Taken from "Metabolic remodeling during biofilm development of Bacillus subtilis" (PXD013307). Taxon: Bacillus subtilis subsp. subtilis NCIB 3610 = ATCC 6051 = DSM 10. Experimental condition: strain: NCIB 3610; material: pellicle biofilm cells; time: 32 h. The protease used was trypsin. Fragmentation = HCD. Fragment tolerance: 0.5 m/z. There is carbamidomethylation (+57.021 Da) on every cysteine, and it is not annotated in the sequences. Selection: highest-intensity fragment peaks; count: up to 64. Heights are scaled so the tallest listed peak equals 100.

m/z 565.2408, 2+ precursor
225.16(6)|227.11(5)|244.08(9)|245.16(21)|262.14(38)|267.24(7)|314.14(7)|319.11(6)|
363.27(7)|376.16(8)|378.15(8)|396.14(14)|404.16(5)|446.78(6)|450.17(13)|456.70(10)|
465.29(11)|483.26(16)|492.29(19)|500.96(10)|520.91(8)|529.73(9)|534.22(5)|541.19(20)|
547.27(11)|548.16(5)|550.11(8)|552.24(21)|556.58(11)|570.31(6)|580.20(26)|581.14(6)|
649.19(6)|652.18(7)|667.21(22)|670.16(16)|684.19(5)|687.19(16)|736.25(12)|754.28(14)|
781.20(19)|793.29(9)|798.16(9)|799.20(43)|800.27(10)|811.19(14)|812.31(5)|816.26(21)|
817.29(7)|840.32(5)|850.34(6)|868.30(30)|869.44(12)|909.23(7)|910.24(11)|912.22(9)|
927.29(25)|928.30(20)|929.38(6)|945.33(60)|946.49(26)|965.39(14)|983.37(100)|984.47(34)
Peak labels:
m/z 262.14: y2+ +DQ
m/z 319.11: y3+ +G
m/z 376.16: y4+ +G
m/z 550.11: y6+ +SS
m/z 687.19: y7+ +H
m/z 816.26: y8+ +E
m/z 945.33: y9+ +E
m/z 529.73: y10++ +L
m/z 314.14: b3+ +ALE
m/z 580.20: b5+ +EH
m/z 667.21: b6+ +S
m/z 754.28: b7+ +S
m/z 811.19: b8+ +G
m/z 868.30: b9+ +G
m/z 983.37: b10+ +D
m/z 492.29: b10++
m/z 244.08: y2-H2O+
m/z 670.16: y7-NH3+
m/z 799.20: y8-NH3+
m/z 927.29: y9-H2O+
m/z 649.19: b6-H2O+
m/z 736.25: b7-H2O+
m/z 793.29: b8-H2O+
m/z 850.34: b9-H2O+
m/z 965.39: b10-H2O+
m/z 552.24: a5+
m/z 840.32: a9+
m/z 581.14: b5+ isotope
m/z 800.27: y8-NH3+ isotope
m/z 812.31: b8+ isotope
m/z 817.29: y8+ isotope
m/z 869.44: b9+ isotope
m/z 946.49: y9+ isotope
m/z 984.47: b10+ isotope
Rank 1: ALEEHSSGGDQ
ID confidence: secure
Monoisotopic mass: 1128.4683 Da | Intensity explained: 69% | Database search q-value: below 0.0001 | Organism: Bacillus subtilis | Measured neutral mass: 1128.467 Da | Stretches of unproven order: none